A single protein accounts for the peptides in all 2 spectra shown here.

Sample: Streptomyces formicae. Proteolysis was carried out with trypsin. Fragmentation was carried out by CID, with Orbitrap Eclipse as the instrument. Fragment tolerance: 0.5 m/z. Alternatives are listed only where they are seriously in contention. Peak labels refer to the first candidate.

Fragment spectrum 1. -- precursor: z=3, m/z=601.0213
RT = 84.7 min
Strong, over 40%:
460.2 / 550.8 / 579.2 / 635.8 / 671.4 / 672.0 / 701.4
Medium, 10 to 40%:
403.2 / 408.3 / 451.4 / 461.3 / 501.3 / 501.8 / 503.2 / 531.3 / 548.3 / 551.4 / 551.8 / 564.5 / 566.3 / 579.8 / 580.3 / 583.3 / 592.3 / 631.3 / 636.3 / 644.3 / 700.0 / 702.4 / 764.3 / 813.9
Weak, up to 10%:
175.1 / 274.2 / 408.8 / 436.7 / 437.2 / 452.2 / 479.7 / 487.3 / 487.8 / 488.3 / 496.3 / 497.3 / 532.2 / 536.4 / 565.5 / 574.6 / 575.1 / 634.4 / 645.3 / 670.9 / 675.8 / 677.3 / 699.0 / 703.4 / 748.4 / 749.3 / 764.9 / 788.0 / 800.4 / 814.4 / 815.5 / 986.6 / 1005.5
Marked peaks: {"175.1": "y1", "274.2": "y2", "403.2": "y3", "460.2": "y4", "461.3": "y4 M+1", "501.3": "b7 2+", "531.3": "y5", "550.8": "b8 2+ or y11 2+", "579.2": "b9 2+", "631.3": "b3", "636.3": "b10 2+", "644.3": "y6", "645.3": "y6 M+1", "671.4": "b11 2+", "700.0": "b12 2+", "701.4": "y7", "764.3": "b13 2+", "800.4": "y8", "813.9": "b14 2+", "815.5": "b5", "986.6": "y10"}
Top hit: [+304.2071]-NLVAIGEVGLAGEVR
Confidence: 99%

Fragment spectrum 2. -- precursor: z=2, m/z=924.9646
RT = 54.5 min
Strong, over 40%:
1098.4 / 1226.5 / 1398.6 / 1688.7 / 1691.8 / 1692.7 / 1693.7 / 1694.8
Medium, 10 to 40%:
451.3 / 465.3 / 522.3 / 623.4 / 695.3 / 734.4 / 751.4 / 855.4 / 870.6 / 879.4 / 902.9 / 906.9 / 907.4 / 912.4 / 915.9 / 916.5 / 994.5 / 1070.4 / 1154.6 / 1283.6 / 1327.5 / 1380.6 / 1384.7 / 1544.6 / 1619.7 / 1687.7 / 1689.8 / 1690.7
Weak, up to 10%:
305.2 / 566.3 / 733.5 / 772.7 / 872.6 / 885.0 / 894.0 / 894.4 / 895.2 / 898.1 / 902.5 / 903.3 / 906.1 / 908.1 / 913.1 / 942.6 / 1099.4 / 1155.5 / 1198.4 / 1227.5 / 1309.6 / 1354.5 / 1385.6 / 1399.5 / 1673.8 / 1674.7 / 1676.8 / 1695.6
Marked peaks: {"451.3": "y1", "465.3": "b1", "522.3": "y2", "566.3": "b2", "623.4": "y3", "695.3": "b3", "733.5": "y4-H2O", "734.4": "y4-NH3", "751.4": "y4", "855.4": "b4", "894.4": "b5-H2O", "912.4": "b5", "915.9": "precursor-H2O 2+", "994.5": "y6", "1070.4": "a6", "1098.4": "b6", "1099.4": "b6 M+1", "1154.6": "y7", "1155.5": "y7 M+1", "1226.5": "b7", "1227.5": "b7 M+1", "1283.6": "y8", "1309.6": "b8-H2O", "1327.5": "b8", "1380.6": "b9-H2O", "1384.7": "y9", "1385.6": "y9 M+1", "1398.6": "b9", "1399.5": "b9 M+1"}
Top hit: [+304.2071]-C[+57.0215]TEC[+57.0215]GWQTAK[+304.2071]
Confidence: 99%

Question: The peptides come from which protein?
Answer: DNA repair protein RadA (radA, A0A291QD67).

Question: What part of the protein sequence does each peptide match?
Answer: CTECGWQTAK (19-28), NLVAIGEVGLAGEVR (394-408).

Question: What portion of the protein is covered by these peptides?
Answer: The sequence coverage is 25 of 472 residues, equal to 5%.